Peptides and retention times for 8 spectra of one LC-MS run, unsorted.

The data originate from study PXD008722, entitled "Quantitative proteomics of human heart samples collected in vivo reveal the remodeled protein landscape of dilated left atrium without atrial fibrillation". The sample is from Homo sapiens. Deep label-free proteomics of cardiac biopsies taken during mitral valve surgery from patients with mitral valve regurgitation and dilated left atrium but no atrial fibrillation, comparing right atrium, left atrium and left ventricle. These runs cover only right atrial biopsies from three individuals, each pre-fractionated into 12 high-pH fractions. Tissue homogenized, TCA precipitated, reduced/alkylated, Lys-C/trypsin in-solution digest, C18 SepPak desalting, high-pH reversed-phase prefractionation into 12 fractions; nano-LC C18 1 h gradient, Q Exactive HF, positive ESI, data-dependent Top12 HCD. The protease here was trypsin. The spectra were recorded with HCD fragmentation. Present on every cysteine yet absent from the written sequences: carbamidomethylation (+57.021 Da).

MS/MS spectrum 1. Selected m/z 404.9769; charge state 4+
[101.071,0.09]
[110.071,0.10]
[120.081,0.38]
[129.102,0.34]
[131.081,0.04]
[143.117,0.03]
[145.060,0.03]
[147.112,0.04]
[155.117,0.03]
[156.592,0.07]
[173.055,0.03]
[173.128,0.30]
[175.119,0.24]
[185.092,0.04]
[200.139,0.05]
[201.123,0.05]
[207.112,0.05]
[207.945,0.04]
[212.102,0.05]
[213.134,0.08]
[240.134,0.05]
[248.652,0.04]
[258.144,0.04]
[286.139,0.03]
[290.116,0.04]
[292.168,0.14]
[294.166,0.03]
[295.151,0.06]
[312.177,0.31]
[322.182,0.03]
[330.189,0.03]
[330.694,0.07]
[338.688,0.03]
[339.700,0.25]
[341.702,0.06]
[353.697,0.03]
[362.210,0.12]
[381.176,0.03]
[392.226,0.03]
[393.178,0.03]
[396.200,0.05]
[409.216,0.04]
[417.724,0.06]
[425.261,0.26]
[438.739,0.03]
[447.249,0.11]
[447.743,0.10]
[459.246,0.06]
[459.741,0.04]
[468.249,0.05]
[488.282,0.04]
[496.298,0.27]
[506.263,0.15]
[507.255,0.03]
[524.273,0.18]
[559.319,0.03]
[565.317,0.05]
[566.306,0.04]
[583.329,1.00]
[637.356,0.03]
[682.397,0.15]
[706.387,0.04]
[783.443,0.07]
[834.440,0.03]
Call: AKKGSSFQTVSALHR
Match confidence: very high, 98%
Ions assigned: 175.12 (y1), 312.18 (y2), 156.59 (y2++), 425.26 (y3), 213.13 (y3++), 496.30 (y4), 248.65 (y4++), 583.33 (y5), 292.17 (y5++), 682.40 (y6), 341.70 (y6++), 783.44 (y7), 392.23 (y7++), 200.14 (b2), 559.32 (b6), 706.39 (b7), 353.70 (b7++), 834.44 (b8), 417.72 (b8++), 468.25 (b9++), 294.17 (y2-H2O), 295.15 (y2-NH3), 565.32 (y5-H2O), 566.31 (y5-NH3), 447.25 (y8-H2O++), 447.74 (y8-NH3++), 409.22 (b8-NH3++), 459.25 (b9-H2O++), 459.74 (b9-NH3++), 145.06 (GS internal), 173.13 (TV-CO internal), 201.12 (TV internal), 240.13 (VSA-H2O internal), 258.14 (VSA internal), 101.07 (Q immonium), 110.07 (H immonium), 120.08 (F immonium)
Eluted at 15.2 min

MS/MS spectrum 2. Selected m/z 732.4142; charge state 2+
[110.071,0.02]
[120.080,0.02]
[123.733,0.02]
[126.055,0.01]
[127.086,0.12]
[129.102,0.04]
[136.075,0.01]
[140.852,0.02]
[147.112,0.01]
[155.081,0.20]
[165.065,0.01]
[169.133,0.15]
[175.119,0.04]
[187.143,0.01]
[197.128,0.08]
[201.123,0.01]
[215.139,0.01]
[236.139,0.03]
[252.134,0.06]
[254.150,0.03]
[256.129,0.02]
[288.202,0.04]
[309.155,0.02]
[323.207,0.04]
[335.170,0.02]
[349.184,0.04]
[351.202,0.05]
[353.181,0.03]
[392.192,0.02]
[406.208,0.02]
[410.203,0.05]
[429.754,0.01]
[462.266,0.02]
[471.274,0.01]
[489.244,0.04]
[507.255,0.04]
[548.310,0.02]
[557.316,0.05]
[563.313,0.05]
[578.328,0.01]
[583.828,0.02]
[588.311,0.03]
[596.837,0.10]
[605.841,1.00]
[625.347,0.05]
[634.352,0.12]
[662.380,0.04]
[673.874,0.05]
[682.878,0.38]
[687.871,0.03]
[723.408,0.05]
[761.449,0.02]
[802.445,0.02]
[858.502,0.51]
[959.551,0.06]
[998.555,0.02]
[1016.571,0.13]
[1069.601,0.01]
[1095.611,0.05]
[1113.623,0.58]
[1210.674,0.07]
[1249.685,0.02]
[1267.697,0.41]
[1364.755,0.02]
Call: VPGPPGTPVVTLSSR
Match confidence: very high, 99%
Ions assigned: 175.12 (y1), 349.18 (y3), 462.27 (y4), 563.31 (y5), 662.38 (y6), 761.45 (y7), 858.50 (y8), 429.75 (y8++), 959.55 (y9), 1016.57 (y10), 1113.62 (y11), 557.32 (y11++), 1210.67 (y12), 605.84 (y12++), 1267.70 (y13), 634.35 (y13++), 1364.76 (y14), 682.88 (y14++), 197.13 (b2), 254.15 (b3), 351.20 (b4), 802.45 (b9), 471.27 (y9-H2O++), 998.56 (y10-H2O), 1095.61 (y11-H2O), 548.31 (y11-H2O++), 596.84 (y12-H2O++), 1249.69 (y13-H2O), 625.35 (y13-H2O++), 673.87 (y14-H2O++), 236.14 (b3-H2O), 588.31 (b7-H2O), 169.13 (a2), 323.21 (a4), 723.41 (precursor-H2O++), 127.09 (PG-CO internal), 155.08 (PG internal), 187.14 (TL-CO internal), 201.12 (VT internal), 215.14 (TL internal), 252.13 (PGP internal), 256.13 (PGT internal), 309.16 (GPPG internal), 353.18 (PPGT internal), 406.21 (PGPPG internal), 507.26 (PGPPGT internal)
Eluted at 39.7 min

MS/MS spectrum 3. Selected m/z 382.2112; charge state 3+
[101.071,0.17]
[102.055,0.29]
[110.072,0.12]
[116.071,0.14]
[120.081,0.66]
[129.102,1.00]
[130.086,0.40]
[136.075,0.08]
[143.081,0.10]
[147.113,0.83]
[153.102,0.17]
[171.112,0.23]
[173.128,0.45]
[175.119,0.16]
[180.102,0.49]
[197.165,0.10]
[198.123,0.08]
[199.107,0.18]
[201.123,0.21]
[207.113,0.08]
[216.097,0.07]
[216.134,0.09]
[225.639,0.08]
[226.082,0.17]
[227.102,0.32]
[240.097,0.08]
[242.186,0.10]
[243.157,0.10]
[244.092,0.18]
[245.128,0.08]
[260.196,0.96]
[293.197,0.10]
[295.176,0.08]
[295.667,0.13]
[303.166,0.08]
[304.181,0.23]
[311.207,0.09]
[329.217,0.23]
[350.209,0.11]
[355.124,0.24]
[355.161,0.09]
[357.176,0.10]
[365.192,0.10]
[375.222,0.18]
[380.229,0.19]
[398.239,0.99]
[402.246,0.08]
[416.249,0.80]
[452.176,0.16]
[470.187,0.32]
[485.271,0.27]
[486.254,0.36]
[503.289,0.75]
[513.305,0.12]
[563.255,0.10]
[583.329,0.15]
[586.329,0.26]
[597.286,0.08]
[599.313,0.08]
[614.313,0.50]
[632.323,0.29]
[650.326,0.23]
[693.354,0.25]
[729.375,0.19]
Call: KSLSPEQDIK
Match confidence: very high, 99%
Ions assigned: 147.11 (y1), 260.20 (y2), 375.22 (y3), 632.32 (y5), 729.38 (y6), 365.19 (y6++), 216.13 (b2), 329.22 (b3), 416.25 (b4), 513.31 (b5), 129.10 (y1-H2O), 130.09 (y1-NH3), 242.19 (y2-H2O), 485.27 (y4-H2O), 486.25 (y4-NH3), 614.31 (y5-H2O), 198.12 (b2-H2O), 199.11 (b2-NH3), 311.21 (b3-H2O), 398.24 (b4-H2O), 173.13 (SL-CO internal), 201.12 (SL internal), 216.10 (QD-CO internal), 227.10 (PE internal), 244.09 (QD internal), 355.16 (PEQ internal), 357.18 (QDI internal), 470.19 (PEQD internal), 101.07 (Q immonium), 102.06 (E immonium)
Eluted at 14.3 min

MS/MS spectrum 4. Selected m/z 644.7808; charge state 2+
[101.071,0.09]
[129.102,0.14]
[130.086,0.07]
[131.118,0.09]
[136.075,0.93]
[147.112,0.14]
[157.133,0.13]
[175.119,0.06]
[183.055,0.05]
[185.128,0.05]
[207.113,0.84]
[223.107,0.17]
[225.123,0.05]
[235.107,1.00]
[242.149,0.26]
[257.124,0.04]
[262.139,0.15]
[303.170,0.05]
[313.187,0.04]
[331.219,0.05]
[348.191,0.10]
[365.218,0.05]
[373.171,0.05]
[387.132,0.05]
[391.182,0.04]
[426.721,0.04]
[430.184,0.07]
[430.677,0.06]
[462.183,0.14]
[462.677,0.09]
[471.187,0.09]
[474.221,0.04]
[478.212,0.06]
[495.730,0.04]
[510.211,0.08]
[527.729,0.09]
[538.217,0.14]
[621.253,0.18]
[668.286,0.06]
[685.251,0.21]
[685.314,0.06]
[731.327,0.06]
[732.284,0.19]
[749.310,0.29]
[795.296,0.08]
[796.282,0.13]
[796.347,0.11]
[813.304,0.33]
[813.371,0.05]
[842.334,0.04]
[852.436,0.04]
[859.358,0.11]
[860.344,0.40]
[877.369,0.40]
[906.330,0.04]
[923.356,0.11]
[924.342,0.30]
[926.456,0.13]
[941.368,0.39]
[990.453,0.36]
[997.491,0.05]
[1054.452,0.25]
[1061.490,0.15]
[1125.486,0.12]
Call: YAIQQM[Oxidation]M[Oxidation]EDK
Match confidence: very high, 99%
Ions assigned: 147.11 (y1), 262.14 (y2), 391.18 (y3), 538.22 (y4), 685.25 (y5), 813.30 (y6), 941.37 (y7), 471.19 (y7++), 1054.45 (y8), 527.73 (y8++), 1125.49 (y9), 235.11 (b2), 348.19 (b3), 129.10 (y1-H2O), 130.09 (y1-NH3), 373.17 (y3-H2O), 474.22 (y4-CH4SO), 621.25 (y5-CH4SO), 749.31 (y6-CH4SO), 795.30 (y6-H2O), 796.28 (y6-NH3), 877.37 (y7-CH4SO), 923.36 (y7-H2O), 924.34 (y7-NH3), 462.18 (y7-H2O++), 462.68 (y7-NH3++), 990.45 (y8-CH4SO), 495.73 (y8-CH4SO++), 1061.49 (y9-CH4SO), 207.11 (a2), 157.13 (AI-CO internal), 185.13 (AI internal), 242.15 (IQ internal), 257.12 (QQ internal), 313.19 (AIQ internal), 101.07 (Q immonium), 136.08 (Y immonium)
Eluted at 15.7 min

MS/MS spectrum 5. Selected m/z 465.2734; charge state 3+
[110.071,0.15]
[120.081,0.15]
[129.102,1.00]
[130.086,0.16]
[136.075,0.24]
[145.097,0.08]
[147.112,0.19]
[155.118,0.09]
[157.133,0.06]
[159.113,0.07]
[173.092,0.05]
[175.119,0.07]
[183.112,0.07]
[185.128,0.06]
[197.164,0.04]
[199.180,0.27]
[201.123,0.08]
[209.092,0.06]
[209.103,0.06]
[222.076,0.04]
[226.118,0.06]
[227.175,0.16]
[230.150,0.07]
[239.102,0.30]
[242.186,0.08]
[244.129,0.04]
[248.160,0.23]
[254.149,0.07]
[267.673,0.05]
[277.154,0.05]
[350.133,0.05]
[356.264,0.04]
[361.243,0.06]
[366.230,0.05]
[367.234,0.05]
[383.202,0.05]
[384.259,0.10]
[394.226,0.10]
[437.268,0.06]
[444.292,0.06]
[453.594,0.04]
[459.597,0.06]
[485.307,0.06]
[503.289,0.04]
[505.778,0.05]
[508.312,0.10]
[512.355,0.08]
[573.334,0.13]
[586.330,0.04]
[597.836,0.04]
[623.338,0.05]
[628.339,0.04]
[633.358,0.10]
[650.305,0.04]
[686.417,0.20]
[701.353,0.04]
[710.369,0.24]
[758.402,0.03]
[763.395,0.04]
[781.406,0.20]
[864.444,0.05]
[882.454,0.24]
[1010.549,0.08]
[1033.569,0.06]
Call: KAALKTASDFITK
Match confidence: very high, 99%
Ions assigned: 147.11 (y1), 248.16 (y2), 361.24 (y3), 508.31 (y4), 623.34 (y5), 710.37 (y6), 781.41 (y7), 882.45 (y8), 1010.55 (y9), 505.78 (y9++), 597.84 (y11++), 633.36 (y12++), 384.26 (b4), 512.36 (b5), 1033.57 (b10), 129.10 (y1-H2O), 130.09 (y1-NH3), 230.15 (y2-H2O), 763.40 (y7-H2O), 864.44 (y8-H2O), 183.11 (b2-NH3), 254.15 (b3-NH3), 367.23 (b4-NH3), 356.26 (a4), 459.60 (precursor-NH3+++), 350.13 (SDF internal), 120.08 (F immonium)
Eluted at 23.2 min

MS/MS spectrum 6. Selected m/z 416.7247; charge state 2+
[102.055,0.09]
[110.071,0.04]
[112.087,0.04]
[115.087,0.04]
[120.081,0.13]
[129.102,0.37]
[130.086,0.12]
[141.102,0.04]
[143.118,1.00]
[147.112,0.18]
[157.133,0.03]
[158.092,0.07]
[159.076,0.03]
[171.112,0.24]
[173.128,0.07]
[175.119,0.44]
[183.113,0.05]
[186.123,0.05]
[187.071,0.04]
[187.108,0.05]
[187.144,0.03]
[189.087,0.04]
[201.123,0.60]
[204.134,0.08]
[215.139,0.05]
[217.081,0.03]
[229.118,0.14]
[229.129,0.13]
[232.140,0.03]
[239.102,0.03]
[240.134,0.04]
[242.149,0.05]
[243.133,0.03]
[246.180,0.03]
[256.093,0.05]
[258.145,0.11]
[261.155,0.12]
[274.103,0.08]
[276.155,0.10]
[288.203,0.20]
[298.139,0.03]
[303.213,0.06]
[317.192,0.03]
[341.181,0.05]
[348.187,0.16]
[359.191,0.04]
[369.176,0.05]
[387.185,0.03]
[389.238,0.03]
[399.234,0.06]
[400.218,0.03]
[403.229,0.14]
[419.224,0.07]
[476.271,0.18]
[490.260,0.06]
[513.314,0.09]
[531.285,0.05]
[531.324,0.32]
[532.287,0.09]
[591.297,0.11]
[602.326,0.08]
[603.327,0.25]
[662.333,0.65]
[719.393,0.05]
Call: GIADSLEK
Match confidence: very high, 99%
Ions assigned: 147.11 (y1), 276.16 (y2), 389.24 (y3), 476.27 (y4), 591.30 (y5), 662.33 (y6), 171.11 (b2), 242.15 (b3), 129.10 (y1-H2O), 130.09 (y1-NH3), 258.15 (y2-H2O), 143.12 (a2), 256.09 (ADS-H2O internal), 274.10 (ADS internal), 387.19 (IADS internal), 102.06 (E immonium)
Eluted at 22.1 min

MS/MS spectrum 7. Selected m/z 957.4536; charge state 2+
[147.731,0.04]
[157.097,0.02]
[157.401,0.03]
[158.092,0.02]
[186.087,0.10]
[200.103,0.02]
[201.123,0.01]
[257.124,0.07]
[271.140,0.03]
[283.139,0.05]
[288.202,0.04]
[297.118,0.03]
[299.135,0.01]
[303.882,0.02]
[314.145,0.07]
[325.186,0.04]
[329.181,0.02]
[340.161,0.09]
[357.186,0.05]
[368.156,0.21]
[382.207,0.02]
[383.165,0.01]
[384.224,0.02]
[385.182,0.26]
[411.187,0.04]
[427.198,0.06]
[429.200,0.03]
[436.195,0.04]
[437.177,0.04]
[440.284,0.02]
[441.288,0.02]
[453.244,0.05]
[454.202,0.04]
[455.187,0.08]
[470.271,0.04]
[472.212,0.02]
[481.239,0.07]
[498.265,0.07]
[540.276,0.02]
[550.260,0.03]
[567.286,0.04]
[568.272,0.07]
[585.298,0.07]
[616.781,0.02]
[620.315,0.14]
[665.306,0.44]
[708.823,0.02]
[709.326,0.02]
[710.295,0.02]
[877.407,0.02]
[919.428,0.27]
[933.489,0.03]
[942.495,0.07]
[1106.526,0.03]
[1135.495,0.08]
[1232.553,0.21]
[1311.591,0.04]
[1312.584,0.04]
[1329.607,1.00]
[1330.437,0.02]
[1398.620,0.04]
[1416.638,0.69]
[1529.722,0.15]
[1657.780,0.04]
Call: NAAGAISPPSEPSDAITCR
Match confidence: very high, 99%
Ions assigned: 436.20 (y3), 620.32 (y5), 919.43 (y8), 1135.50 (y10), 1232.55 (y11), 616.78 (y11++), 1329.61 (y12), 665.31 (y12++), 1416.64 (y13), 708.82 (y13++), 1529.72 (y14), 1657.78 (y16), 186.09 (b2), 257.12 (b3), 314.15 (b4), 385.18 (b5), 498.27 (b6), 585.30 (b7), 1311.59 (y12-H2O), 1312.58 (y12-NH3), 1398.62 (y13-H2O), 297.12 (b4-NH3), 368.16 (b5-NH3), 481.24 (b6-NH3), 567.29 (b7-H2O), 568.27 (b7-NH3), 158.09 (a2), 357.19 (a5), 470.27 (a6), 200.10 (AAG internal), 201.12 (IS internal), 271.14 (AAGA internal), 329.18 (GAIS internal), 411.19 (PPSE internal), 709.33 (y13++ 13C)
Eluted at 34.9 min

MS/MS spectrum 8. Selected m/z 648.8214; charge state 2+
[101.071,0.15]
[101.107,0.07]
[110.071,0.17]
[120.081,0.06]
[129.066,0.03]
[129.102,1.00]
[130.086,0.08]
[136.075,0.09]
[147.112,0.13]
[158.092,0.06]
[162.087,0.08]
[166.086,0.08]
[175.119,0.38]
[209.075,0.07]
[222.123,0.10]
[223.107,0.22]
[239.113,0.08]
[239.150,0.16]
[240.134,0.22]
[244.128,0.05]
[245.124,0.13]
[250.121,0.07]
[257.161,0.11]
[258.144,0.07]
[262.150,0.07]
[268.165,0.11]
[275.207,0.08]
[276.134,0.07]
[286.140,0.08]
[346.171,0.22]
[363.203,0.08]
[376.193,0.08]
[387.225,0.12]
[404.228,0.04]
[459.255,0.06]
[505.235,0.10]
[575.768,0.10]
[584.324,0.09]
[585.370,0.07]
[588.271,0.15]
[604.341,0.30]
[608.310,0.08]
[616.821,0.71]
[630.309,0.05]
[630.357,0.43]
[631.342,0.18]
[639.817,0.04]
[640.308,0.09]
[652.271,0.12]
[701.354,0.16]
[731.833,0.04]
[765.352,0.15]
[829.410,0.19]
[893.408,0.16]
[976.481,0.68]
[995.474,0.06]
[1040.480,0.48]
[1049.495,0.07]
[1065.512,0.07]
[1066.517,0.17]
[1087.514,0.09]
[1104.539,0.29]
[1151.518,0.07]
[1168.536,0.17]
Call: KQFQLM[Oxidation]ENSR
Match confidence: very high, 99%
Ions assigned: 175.12 (y1), 262.15 (y2), 376.19 (y3), 505.24 (y4), 652.27 (y5), 765.35 (y6), 893.41 (y7), 1040.48 (y8), 1168.54 (y9), 257.16 (b2), 404.23 (b3), 158.09 (y1-NH3), 245.12 (y2-NH3), 588.27 (y5-CH4SO), 701.35 (y6-CH4SO), 829.41 (y7-CH4SO), 976.48 (y8-CH4SO), 1104.54 (y9-CH4SO), 1151.52 (y9-NH3), 575.77 (y9-H2O++), 239.15 (b2-H2O), 240.13 (b2-NH3), 101.11 (a1), 616.82 (precursor-CH4SO++), 639.82 (precursor-H2O++), 640.31 (precursor-NH3++), 101.07 (Q immonium), 120.08 (F immonium)
Eluted at 15.8 min